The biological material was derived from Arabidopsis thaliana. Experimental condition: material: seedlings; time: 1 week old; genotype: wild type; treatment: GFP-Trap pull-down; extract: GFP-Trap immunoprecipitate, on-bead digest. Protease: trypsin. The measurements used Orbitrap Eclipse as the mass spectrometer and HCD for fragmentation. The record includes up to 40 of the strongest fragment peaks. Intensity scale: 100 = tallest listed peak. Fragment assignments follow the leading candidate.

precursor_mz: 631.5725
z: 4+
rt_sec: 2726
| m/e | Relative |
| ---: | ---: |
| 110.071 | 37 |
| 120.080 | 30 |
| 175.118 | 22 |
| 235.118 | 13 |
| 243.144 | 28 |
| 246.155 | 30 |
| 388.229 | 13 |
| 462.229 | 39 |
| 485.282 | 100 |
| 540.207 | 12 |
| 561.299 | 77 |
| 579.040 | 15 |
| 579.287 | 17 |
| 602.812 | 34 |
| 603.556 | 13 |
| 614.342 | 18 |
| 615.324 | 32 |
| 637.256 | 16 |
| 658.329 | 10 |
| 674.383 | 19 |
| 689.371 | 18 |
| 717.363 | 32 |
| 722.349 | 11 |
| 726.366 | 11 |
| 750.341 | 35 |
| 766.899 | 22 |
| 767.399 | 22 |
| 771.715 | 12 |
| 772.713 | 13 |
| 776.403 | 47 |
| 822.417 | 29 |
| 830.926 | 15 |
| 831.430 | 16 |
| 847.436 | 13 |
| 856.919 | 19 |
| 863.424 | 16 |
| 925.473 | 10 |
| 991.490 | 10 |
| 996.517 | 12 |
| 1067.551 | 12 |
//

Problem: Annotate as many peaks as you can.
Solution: 110.071 -> imm. H, 175.118 -> y1, 235.118 -> internal PH, 246.155 -> y2, 462.229 -> y4, 561.299 -> y5, 579.040 -> y21⁴⁺, 579.287 -> y21⁴⁺ M+1, 602.812 -> y11²⁺, 637.256 -> internal PHSEDA, 658.329 -> y12-NH3²⁺, 674.383 -> y6, 717.363 -> y13²⁺, 722.349 -> a7, 750.341 -> b7, 766.899 -> y14²⁺, 767.399 -> y14²⁺ M+1, 771.715 -> y21³⁺, 822.417 -> y15-NH3²⁺, 830.926 -> y15²⁺, 831.430 -> y15²⁺ M+1, 856.919 -> b16²⁺, 863.424 -> b8, 925.473 -> y8, 991.490 -> b9, 996.517 -> y9, 1067.551 -> y10

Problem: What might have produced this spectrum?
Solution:
1. IPHSEDAIQVTQHAANHLVSEAR 99%